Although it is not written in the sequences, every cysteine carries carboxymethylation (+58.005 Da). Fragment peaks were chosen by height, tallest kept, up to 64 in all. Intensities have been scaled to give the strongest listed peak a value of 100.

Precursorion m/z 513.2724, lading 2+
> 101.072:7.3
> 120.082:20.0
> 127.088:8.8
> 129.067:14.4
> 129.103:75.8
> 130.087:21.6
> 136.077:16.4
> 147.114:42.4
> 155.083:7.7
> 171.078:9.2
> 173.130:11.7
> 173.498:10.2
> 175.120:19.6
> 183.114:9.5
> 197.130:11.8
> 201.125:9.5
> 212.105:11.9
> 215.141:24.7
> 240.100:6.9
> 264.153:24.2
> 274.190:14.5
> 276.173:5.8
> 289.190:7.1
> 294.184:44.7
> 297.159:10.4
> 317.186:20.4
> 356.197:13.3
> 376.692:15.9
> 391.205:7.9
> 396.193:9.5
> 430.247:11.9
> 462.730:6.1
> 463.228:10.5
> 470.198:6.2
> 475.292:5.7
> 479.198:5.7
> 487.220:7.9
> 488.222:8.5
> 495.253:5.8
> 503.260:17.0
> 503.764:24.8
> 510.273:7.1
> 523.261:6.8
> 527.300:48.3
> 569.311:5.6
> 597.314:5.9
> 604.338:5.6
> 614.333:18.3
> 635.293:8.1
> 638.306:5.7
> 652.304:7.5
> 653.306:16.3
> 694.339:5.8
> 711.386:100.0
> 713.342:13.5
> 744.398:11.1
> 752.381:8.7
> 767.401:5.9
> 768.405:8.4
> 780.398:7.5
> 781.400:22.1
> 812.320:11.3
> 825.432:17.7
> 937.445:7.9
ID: VTNPSPPSAR
How sure: 99%
Modifications: none
Precursor error: +0.1 ppm
Share of listed intensity explained: 33%
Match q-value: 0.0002
Peaks accounted for:
- a(2), 173.13
- y(1), 175.12
- b(2)-H2O, 183.11
- b(2), 201.13
- y(5)++, 264.15
- b(3)-H2O, 297.16
- y(7)++, 356.20
- internal NPSP, 396.19
- y(4), 430.25
- y(5)-NH3, 510.27
- y(5), 527.30
- y(6), 614.33
- y(7), 711.39
- b(8), 780.40
- y(8), 825.43
Probably co-isolated: QQYESVAAK, charge 2, m/z 512.26; its peaks: y(1) 147.11, y(3) 289.19, y(5) 475.29, y(6) 604.34, y(7) 767.40

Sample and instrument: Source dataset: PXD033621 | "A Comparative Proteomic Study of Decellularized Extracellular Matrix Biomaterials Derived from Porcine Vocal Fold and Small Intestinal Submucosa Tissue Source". Sample from Sus scrofa. Sample conditions: material: small intestinal submucosa; treatment: decellularized (commercial). The protein sample was treated with trypsin for digestion. MS instrument: Orbitrap Fusion.